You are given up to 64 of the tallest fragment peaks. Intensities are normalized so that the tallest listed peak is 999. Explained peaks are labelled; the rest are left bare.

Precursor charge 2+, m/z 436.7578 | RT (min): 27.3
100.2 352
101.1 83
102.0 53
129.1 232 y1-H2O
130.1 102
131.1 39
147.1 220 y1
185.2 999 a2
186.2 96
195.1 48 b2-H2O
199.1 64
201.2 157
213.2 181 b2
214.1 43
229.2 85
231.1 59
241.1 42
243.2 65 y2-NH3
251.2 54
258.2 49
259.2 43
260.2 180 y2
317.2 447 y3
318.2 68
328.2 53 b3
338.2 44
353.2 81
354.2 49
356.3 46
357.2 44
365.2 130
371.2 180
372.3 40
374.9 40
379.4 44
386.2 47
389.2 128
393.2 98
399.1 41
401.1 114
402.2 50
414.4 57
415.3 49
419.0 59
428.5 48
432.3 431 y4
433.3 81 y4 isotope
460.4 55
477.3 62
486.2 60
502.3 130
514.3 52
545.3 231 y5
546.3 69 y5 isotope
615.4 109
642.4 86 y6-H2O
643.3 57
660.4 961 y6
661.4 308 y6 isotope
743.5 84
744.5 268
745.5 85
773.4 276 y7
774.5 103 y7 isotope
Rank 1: VIDLDGIK (confidence 0.99)
Modifications: none
Explained intensity: 57%
Backbone bonds with an ion: 7 of 7
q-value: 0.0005
From protein: Large ribosomal subunit protein uL10 (rplJ, B8I5N0)
Observed mass: 871.501 Da
Residues whose order the peaks leave open: none

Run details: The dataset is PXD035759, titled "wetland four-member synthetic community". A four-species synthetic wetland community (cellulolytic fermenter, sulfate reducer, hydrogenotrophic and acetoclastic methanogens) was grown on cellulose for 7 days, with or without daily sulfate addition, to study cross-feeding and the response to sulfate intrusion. Sample details: organism: Ruminiclostridium cellulolyticum + Desulfovibrio vulgaris + Methanospirillum hungatei + Methanosaeta concilii; strain: H10 + Hildenborough + JF-1 + GP6; material: cells (quad-culture cell pellet); medium: modified VM medium with 10 g/L cellulose. Proteolysis: trypsin. Spectra were acquired by HCD fragmentation; the instrument was LTQ Orbitrap Elite. Expect fragment mass errors of up to 0.5 m/z.